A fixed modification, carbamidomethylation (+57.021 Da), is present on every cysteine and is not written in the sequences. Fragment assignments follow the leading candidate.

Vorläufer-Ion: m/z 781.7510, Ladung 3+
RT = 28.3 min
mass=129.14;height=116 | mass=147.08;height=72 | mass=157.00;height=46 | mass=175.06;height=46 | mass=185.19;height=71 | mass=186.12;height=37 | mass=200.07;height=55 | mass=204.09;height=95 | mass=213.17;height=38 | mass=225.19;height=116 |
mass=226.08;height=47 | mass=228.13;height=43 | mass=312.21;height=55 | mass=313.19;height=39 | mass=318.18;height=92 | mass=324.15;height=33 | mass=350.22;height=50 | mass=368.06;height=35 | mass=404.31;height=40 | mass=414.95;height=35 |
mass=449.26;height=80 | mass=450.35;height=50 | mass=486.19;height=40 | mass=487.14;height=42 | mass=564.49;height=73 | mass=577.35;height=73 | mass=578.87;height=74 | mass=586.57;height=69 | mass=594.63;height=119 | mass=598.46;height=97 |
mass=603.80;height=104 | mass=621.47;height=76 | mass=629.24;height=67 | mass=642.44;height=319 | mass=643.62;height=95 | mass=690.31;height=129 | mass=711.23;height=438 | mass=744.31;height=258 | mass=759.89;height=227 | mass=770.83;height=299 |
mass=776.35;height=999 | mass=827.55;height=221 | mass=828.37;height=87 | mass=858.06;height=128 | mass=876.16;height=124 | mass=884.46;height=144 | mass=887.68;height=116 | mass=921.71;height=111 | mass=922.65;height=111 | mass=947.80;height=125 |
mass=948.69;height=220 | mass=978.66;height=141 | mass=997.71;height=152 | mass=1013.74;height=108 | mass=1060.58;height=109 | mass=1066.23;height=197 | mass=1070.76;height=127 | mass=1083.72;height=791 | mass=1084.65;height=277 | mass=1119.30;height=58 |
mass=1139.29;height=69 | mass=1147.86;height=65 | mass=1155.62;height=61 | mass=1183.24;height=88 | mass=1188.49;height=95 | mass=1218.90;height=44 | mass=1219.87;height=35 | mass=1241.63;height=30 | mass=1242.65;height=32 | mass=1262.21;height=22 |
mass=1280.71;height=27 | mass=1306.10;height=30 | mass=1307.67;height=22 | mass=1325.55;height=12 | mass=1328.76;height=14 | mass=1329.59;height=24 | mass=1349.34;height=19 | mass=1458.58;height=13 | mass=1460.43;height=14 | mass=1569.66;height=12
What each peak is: 147.08 = y1, 204.09 = y2, 318.18 = y3, 449.26 = y4, 225.19 = y4++, 577.35 = y5, 1060.58 = y9, 1188.49 = y10, 594.63 = y10++, 1325.55 = y11, 876.16 = y15++, 997.71 = y17++, 1066.23 = y18++, 711.23 = y18+++, 744.31 = y19+++, 213.17 = b2, 350.22 = b3, 1155.62 = b10, 642.44 = b11++, 884.46 = b15++, 947.80 = b16++, 1013.74 = b17++, 1070.76 = b18++, 129.14 = y1-H2O, 1307.67 = y11-H2O, 185.19 = a2, 690.31 = y6 or b6, 770.83 = y13++ or b13++, 827.55 = y14++ or b14++
Assignment: LVHSRPLSQHQEQILQMNGK
Assignment confidence: 99%
Formula: C100H167N33O30S; Precursor mass error: +1.5 ppm; Matched intensity: 43%; Protein: Protein piccolo (Pclo, Q9QYX7); Position in protein: 4395-4414; Stretches of unproven order: S4-R5, P6-Q9, E12-L15

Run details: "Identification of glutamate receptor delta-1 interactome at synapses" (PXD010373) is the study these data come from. Source organism: Mus musculus. The proteins were cleaved with trypsin. The fragmentation method was HCD, and the measurements were made on Orbitrap Fusion Lumos. The fragment scans are low resolution (about ±0.5 m/z).